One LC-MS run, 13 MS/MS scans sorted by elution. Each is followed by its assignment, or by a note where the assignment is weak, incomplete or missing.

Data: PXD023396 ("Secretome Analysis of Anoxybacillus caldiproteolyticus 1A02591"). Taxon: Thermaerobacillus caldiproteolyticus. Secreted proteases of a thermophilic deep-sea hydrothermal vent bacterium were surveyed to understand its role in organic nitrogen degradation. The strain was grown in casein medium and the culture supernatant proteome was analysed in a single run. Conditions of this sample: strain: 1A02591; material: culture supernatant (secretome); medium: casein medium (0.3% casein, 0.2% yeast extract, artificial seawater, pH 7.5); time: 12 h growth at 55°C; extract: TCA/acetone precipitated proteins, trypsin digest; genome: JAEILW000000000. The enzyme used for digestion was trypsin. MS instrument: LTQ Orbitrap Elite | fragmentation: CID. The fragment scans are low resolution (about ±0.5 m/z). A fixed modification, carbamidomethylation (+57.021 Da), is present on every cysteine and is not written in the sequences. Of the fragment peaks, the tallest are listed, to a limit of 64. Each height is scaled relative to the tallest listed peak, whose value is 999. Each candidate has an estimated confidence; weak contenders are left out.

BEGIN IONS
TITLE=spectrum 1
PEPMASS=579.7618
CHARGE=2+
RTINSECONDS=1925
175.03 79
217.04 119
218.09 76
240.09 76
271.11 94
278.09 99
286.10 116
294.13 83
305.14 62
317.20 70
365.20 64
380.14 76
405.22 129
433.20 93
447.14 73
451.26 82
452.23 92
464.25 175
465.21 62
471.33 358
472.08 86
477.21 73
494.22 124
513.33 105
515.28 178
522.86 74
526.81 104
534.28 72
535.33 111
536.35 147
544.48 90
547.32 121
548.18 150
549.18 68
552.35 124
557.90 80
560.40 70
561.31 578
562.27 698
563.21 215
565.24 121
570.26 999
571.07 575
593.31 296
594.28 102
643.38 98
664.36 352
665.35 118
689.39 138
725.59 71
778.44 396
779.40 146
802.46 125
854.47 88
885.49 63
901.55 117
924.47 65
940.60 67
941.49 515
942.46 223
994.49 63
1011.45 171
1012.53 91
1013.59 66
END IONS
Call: TDYNAEM(+15.99)VAK as its M+1 isotope (confident, 99%)
Explained peaks: y3 = 317.20, y4 = 464.25, y5 = 593.31, y6 = 664.36, y7 = 778.44, y8 = 941.49, y8^2 = 471.33, b2 = 217.04, b3 = 380.14, b4 = 494.22, b5 = 565.24, b9 = 1011.45, y8-NH3 = 924.47, b4-NH3 = 477.21, b5-H2O = 547.32, b5-NH3 = 548.18, b9-NH3 = 994.49, prec-H2O^2 = 570.26, y4 iso1 = 465.21, b5-NH3 iso1 = 549.18, y5 iso1 = 594.28, y6 iso1 = 665.35, y7 iso1 = 779.40, y8 iso1 = 942.46, b9 iso1 = 1012.53

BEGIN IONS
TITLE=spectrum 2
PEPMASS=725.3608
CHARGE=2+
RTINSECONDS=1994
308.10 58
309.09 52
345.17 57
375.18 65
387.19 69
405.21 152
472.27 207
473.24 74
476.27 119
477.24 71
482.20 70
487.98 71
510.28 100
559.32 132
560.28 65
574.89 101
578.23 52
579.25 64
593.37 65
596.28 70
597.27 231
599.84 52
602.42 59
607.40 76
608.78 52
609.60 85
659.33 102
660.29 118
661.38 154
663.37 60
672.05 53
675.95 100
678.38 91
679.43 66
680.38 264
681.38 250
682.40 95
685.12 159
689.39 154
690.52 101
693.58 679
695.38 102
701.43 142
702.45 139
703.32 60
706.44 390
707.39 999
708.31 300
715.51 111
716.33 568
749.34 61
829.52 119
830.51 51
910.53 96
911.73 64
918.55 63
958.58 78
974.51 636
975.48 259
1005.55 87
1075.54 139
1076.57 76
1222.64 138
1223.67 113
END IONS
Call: MTEEEKEQVLGR as its M+1 isotope (likely, 80%) / something unlisted (unlikely, 20%)
Explained peaks: y3 = 345.17, y6 = 701.43, y7 = 829.52, y8 = 958.58, y10^2 = 608.78, y11^2 = 659.33, b8 = 1005.55, prec-H2O^2 = 716.33, y7 iso1 = 830.51

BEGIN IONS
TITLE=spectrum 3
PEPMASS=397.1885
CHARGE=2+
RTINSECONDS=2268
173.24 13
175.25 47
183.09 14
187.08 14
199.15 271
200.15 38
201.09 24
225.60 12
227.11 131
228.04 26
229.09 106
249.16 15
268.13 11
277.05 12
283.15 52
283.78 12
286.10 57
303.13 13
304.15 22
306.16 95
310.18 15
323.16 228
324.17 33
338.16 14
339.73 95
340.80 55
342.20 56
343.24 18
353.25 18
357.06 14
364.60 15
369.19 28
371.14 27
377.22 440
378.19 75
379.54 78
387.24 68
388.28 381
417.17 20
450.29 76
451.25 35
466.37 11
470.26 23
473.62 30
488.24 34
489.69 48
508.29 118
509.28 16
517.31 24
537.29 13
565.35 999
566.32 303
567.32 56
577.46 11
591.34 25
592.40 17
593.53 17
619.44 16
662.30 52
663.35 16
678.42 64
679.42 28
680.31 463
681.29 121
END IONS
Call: LN(+0.98)GMAMR (confident, 99%)
Explained peaks: y1 = 175.25, y2 = 306.16, y3 = 377.22, y4 = 508.29, y5 = 565.35, y5^2 = 283.15, y6 = 680.31, b2 = 229.09, b3 = 286.10, b5 = 488.24, y6-H2O = 662.30, b5-H2O = 470.26, prec-H2O^2 = 388.28, y3 iso1 = 378.19, y4 iso1 = 509.28, y5 iso1 = 566.32, y6-H2O iso1 = 663.35, y6 iso1 = 681.29

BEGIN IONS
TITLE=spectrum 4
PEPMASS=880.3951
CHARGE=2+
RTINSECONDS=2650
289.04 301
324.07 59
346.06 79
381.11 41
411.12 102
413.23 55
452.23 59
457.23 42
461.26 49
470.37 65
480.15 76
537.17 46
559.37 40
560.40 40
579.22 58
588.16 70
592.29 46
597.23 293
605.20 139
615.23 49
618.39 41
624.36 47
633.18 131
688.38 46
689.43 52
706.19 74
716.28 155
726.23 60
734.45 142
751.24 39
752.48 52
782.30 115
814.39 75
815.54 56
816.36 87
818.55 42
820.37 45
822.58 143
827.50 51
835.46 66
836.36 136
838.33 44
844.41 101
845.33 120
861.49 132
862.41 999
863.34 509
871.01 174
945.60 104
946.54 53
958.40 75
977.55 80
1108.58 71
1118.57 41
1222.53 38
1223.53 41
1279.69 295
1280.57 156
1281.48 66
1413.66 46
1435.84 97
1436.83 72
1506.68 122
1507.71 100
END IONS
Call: DHAGVGNYYGTYDAQK as its M+1 isotope (confident, 99%)
Explained peaks: y4 = 461.26, y5 = 624.36, y7 = 782.30, y8 = 945.60, y9 = 1108.58, y10 = 1222.53, y11 = 1279.69, y13 = 1435.84, y14 = 1506.68, y15^2 = 822.58, b3 = 324.07, b4 = 381.11, b6 = 537.17, b8 = 814.39, b9 = 977.55, b13 = 1413.66, b7-H2O = 633.18, b11-NH3 = 1118.57, a5 = 452.23, prec-H2O^2 = 871.01, y8 iso1 = 946.54, y13 iso1 = 1436.83, y14 iso1 = 1507.71

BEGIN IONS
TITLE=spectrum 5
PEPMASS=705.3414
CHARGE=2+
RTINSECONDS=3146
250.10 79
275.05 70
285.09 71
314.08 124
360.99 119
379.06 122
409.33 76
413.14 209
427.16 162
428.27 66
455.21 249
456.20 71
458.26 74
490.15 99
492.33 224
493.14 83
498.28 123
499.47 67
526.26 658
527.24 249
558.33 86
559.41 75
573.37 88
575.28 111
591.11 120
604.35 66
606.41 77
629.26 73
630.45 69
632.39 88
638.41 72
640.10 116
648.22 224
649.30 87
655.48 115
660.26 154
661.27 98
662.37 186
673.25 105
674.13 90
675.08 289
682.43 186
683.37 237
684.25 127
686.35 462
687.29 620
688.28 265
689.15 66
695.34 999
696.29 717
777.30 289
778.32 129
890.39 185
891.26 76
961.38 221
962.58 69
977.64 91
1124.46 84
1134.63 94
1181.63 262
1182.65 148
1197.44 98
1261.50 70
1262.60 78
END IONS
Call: VQGYAIEGDVDSR as its M+1 isotope (confident, 99%)
Explained peaks: y6 = 648.22, y7 = 777.30, y8 = 890.39, y9 = 961.38, y10 = 1124.46, y11 = 1181.63, y12^2 = 655.48, b3 = 285.09, b6 = 632.39, y4-H2O = 458.26, a6 = 604.35, y5 or y11^2 = 591.11, prec-H2O^2 = 695.34, y6 iso1 = 649.30, y7 iso1 = 778.32, y8 iso1 = 891.26, y9 iso1 = 962.58, y11 iso1 = 1182.65

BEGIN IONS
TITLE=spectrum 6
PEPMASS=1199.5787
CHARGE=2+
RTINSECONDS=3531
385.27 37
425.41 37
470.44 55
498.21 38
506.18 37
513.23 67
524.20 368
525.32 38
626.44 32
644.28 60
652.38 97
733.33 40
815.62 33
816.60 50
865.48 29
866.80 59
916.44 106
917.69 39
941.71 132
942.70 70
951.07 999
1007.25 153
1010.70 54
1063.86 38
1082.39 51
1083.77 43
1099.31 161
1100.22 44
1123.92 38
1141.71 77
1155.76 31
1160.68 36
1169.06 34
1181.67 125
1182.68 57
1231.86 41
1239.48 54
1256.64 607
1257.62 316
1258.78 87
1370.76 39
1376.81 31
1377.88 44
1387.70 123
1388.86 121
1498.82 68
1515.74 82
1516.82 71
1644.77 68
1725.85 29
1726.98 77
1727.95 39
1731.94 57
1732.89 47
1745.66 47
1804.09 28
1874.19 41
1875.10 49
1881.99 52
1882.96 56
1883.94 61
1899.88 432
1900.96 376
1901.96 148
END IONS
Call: AEALLPASEQMPNETYKPHDR as its M+1 isotope (confident, 99%)
Explained peaks: y4 = 524.20, y5 = 652.38, y7 = 916.44, y10 = 1256.64, y11 = 1387.70, y12 = 1515.74, y13 = 1644.77, y14 = 1731.94, y16 = 1899.88, y17^2 = 1007.25, y19^2 = 1099.31, b4 = 385.27, b5 = 498.21, y4-H2O = 506.18, y16-H2O = 1881.99, y16-H2O^2 = 941.71, b9-NH3 = 865.48, a5 = 470.44, y4 iso1 = 525.32, y10 iso1 = 1257.62, y11 iso1 = 1388.86, y12 iso1 = 1516.82, y14 iso1 = 1732.89, y16 iso1 = 1900.96

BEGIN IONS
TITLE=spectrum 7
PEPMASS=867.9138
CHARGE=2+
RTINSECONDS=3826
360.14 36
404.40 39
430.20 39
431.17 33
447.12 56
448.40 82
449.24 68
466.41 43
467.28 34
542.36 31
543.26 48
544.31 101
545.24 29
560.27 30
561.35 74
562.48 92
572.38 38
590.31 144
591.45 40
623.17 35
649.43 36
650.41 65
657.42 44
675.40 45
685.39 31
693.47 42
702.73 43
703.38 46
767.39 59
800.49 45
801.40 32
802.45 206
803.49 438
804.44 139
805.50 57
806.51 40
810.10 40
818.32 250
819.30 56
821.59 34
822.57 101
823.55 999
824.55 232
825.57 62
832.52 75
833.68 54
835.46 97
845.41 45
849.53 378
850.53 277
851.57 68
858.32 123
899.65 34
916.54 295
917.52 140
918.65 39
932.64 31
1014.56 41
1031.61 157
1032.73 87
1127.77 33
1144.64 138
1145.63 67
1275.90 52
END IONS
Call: VTEEMLDNPDWTKR as its M+1 isotope (confident, 99%)
Explained peaks: y3 = 404.40, y6 = 802.45, y7 = 916.54, y8 = 1031.61, y9 = 1144.64, y12^2 = 767.39, b6 = 703.38, y8-NH3 = 1014.56, b6-H2O = 685.39, b7-H2O = 800.49, a6 = 675.40, b5 or y4 = 590.31, b7 or y13^2 = 818.32, prec-H2O^2 = 858.32, y7 iso1 = 917.52, y8 iso1 = 1032.73, y9 iso1 = 1145.63

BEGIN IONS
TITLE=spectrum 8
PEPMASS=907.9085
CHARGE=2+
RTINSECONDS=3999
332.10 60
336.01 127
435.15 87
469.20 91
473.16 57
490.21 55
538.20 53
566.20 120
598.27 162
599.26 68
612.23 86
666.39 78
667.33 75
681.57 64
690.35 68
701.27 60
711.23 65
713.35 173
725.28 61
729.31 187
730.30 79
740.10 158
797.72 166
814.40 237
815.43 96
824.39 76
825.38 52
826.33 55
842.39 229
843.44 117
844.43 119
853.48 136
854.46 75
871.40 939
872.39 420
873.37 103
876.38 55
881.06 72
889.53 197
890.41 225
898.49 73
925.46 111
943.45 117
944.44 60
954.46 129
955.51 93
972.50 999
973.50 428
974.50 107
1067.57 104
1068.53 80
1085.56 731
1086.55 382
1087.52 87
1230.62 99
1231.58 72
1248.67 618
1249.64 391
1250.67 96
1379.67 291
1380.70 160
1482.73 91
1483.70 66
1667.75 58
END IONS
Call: GYDVMYLTGTDEHGQK as its M+1 isotope (confident, 99%)
Explained peaks: y3 = 332.10, y4 = 469.20, y5 = 598.27, y6 = 713.35, y7 = 814.40, y8 = 871.40, y9 = 972.50, y10 = 1085.56, y11 = 1248.67, y12 = 1379.67, y12^2 = 690.35, y13^2 = 740.10, y14^2 = 797.72, b3 = 336.01, b4 = 435.15, b5 = 566.20, b6 = 729.31, b7 = 842.39, b8 = 943.45, b13 = 1482.73, b15 = 1667.75, y8-H2O = 853.48, y9-H2O = 954.46, y10-H2O = 1067.57, y11-H2O = 1230.62, b6-H2O = 711.23, b7-H2O = 824.39, b8-H2O = 925.46, a5 = 538.20, a6 = 701.27, prec-H2O^2 = 898.49, y5 iso1 = 599.26, b6 iso1 = 730.30, y7 iso1 = 815.43, b7-H2O iso1 = 825.38, b7 iso1 = 843.44, y8 iso1 = 872.39, b8 iso1 = 944.44, y9-H2O iso1 = 955.51, y9 iso1 = 973.50, y10 iso1 = 1086.55, y11 iso1 = 1249.64, y12 iso1 = 1380.70, b13 iso1 = 1483.70

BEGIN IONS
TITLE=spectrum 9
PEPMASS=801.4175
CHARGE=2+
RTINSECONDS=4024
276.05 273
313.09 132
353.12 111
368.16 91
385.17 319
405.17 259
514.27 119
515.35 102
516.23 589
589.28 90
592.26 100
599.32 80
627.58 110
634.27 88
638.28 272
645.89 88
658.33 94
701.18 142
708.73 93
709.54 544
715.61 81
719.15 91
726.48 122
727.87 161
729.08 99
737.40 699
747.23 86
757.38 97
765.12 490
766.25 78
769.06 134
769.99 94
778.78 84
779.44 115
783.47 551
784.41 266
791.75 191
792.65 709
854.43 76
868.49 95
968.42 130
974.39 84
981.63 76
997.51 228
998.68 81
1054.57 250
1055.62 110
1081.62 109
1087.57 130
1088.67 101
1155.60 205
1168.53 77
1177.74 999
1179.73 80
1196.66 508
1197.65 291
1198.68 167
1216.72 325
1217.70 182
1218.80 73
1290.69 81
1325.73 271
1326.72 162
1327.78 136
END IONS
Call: RIDELVQGAVDETR as its M+1 isotope (confident, 99%)
Explained peaks: y2 = 276.05, y3 = 405.17, y7 = 747.23, y9 = 974.39, y10 = 1087.57, y11 = 1216.72, b3 = 385.17, b4 = 514.27, b5 = 627.58, b6 = 726.48, b7 = 854.43, b10 = 1081.62, b11 = 1196.66, b12 = 1325.73, b3-NH3 = 368.16, b6-NH3 = 709.54, a5 = 599.32, a11 = 1168.53, prec-H2O^2 = 791.75, y10 iso1 = 1088.67, b11 iso1 = 1197.65, y11 iso1 = 1217.70, b12 iso1 = 1326.72

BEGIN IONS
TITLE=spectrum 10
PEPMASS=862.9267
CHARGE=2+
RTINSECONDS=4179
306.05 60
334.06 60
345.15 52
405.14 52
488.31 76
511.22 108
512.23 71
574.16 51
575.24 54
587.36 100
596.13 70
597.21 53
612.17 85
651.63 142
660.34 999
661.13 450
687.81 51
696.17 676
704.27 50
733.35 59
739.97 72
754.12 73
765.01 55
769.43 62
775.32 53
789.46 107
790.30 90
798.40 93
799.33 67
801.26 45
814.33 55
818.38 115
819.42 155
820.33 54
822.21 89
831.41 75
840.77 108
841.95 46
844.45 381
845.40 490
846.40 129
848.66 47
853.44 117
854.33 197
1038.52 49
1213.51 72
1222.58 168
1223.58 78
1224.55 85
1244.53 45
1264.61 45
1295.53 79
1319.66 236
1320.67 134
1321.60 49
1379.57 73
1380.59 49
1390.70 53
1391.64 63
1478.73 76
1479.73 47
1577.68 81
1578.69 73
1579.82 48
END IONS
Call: WFAPPSGSYRDDVVK as its M+1 isotope (confident, 99%)
Explained peaks: y3 = 345.15, y5 = 575.24, y9 = 1038.52, y11 = 1222.58, y11^2 = 612.17, y12 = 1319.66, y12^2 = 660.34, y13 = 1390.70, y13^2 = 696.17, y14^2 = 769.43, b2 = 334.06, b3 = 405.14, b11 = 1264.61, b12 = 1379.57, b13 = 1478.73, b14 = 1577.68, b14^2 = 789.46, a2 = 306.05, prec-H2O^2 = 853.44, prec-NH3^2 = 854.33, y11 iso1 = 1223.58, y12 iso1 = 1320.67, b12 iso1 = 1380.59, b13 iso1 = 1479.73, b14 iso1 = 1578.69

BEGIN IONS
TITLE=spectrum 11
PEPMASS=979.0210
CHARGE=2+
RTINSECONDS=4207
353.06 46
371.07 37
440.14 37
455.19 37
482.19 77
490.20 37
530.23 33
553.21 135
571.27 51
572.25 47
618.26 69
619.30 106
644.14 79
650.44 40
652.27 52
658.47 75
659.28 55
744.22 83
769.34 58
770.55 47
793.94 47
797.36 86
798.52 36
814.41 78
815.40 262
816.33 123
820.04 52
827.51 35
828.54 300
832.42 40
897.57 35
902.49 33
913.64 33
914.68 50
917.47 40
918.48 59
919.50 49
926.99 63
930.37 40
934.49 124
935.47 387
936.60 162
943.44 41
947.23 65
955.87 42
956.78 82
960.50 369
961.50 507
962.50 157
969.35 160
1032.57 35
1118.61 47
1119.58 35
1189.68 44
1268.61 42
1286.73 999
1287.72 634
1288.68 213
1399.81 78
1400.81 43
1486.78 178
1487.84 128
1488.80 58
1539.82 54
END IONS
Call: VAEAVSLPASEEDKEILR as its M+1 isotope (confident, 99%)
Explained peaks: y4 = 530.23, y5 = 658.47, y7 = 902.49, y9 = 1118.61, y10 = 1189.68, y11 = 1286.73, y12 = 1399.81, y13 = 1486.78, y13^2 = 744.22, b4 = 371.07, y11-H2O = 1268.61, b7-H2O = 652.27, a10 = 897.57, prec-H2O^2 = 969.35, y9 iso1 = 1119.58, y11 iso1 = 1287.72, y12 iso1 = 1400.81, y13 iso1 = 1487.84

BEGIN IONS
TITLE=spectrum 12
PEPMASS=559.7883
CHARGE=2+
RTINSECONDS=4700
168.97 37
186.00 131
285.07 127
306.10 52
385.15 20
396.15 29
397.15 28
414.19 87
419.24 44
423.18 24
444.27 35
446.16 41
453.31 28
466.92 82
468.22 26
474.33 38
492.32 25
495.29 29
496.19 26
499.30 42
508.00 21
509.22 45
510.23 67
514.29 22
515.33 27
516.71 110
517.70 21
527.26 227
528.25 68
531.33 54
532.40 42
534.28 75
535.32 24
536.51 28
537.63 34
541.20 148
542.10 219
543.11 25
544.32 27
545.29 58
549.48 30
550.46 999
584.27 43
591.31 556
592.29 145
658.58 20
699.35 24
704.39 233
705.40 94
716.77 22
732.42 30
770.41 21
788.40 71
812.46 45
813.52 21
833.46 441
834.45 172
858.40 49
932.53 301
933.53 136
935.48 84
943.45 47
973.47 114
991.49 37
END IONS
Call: GQVELGDLMR as its M+1 isotope (confident, 99%)
Explained peaks: y2 = 306.10, y3 = 419.24, y4 = 534.28, y5 = 591.31, y6 = 704.39, y7 = 833.46, y8 = 932.53, y8^2 = 466.92, b2 = 186.00, b3 = 285.07, b4 = 414.19, b5 = 527.26, b6 = 584.27, b7 = 699.35, b8 = 812.46, b9 = 943.45, b2-NH3 = 168.97, b4-H2O = 396.15, b5-H2O = 509.22, b5-NH3 = 510.23, a5 = 499.30, prec-H2O^2 = 550.46, b5 iso1 = 528.25, y4 iso1 = 535.32, y5 iso1 = 592.29, y6 iso1 = 705.40, b8 iso1 = 813.52, y7 iso1 = 834.45, y8 iso1 = 933.53

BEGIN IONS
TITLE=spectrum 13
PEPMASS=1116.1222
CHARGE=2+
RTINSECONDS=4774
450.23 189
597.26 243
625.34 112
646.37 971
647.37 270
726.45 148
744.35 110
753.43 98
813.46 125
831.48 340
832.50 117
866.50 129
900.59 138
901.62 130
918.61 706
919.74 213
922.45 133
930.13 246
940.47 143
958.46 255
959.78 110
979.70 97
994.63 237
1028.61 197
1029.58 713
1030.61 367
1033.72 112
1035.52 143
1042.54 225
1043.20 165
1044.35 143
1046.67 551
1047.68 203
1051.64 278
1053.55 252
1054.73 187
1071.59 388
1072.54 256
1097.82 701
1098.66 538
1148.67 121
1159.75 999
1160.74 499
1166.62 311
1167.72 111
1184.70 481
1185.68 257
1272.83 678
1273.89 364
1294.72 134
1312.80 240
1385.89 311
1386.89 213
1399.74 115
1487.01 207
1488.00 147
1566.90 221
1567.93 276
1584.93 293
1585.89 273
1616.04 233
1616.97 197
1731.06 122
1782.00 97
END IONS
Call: ELEKDETLLIQSGKPVGVFK as its M+1 isotope (confident, 99%)
Explained peaks: y4 = 450.23, y6 = 646.37, y8 = 831.48, y9 = 918.61, y10 = 1046.67, y11 = 1159.75, y12 = 1272.83, y13 = 1385.89, y14 = 1487.01, y15 = 1616.04, y16 = 1731.06, y17^2 = 930.13, y18^2 = 994.63, b6 = 744.35, b8 = 958.46, b9 = 1071.59, b10 = 1184.70, b11 = 1312.80, b12 = 1399.74, b14 = 1584.93, y8-H2O = 813.46, y9-H2O = 900.59, y10-H2O = 1028.61, y10-NH3 = 1029.58, b5-H2O = 597.26, b6-H2O = 726.45, b8-H2O = 940.47, b9-H2O = 1053.55, b10-H2O = 1166.62, b11-H2O = 1294.72, b14-H2O = 1566.90, b14-NH3 = 1567.93, y6 iso1 = 647.37, y8 iso1 = 832.50, y9 iso1 = 919.74, y10-NH3 iso1 = 1030.61, y10 iso1 = 1047.68, b9-H2O iso1 = 1054.73, b9 iso1 = 1072.54, y11 iso1 = 1160.74, b10-H2O iso1 = 1167.72, b10 iso1 = 1185.68, y12 iso1 = 1273.89, y13 iso1 = 1386.89, y14 iso1 = 1488.00, b14 iso1 = 1585.89, y15 iso1 = 1616.97